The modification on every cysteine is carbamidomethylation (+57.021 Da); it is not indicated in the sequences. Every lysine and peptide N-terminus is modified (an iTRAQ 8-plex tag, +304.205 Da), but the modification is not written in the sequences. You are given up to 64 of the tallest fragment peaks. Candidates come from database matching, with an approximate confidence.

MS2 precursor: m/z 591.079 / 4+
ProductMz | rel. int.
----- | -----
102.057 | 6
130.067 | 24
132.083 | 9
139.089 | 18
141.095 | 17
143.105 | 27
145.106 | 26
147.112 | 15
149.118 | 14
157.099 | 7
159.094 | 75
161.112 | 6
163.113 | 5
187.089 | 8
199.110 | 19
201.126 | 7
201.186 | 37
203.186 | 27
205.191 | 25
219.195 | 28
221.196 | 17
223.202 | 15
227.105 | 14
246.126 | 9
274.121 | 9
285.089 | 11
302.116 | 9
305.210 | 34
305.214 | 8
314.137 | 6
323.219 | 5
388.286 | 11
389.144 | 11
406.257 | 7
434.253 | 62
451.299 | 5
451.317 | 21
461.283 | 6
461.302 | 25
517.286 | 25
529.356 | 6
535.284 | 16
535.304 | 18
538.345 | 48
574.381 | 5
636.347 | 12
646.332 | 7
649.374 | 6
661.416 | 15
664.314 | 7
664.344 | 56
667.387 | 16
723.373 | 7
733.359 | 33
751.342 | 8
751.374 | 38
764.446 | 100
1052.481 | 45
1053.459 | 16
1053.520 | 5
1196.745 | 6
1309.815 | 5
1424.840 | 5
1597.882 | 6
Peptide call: ETESWDIKPESK
Probability: 0.99
Modified residues: only the fixed ones; Calculated monoisotopic mass: 2360.2992 Da; Explained intensity: 54%; Bonds covered: 11 of 11; Taxon: Felis catus; Measured neutral mass: 2360.287 Da
Interpreted peaks: immonium W = 159.094; intact tag = 305.210; SWD internal = 389.144; a1 = 406.257; b1 = 434.253; y1 = 451.317; b2-18 = 517.286; b2 = 535.304; y2 = 538.345; a3 = 636.347; b3-18 = 646.332; y3-18 = 649.374; DIK internal = 661.416; b3 = 664.344; y3 = 667.387; b4-18 = 733.359; b4 = 751.374; y4 = 764.446; b6 = 1052.481; y5 = 1196.745; y6 = 1309.815; y7 = 1424.840; b8 = 1597.882

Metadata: Sample from Felis catus. Experimental condition: time: 7 days post-infection. Digestion protease: trypsin. Spectrometer: TripleTOF 5600.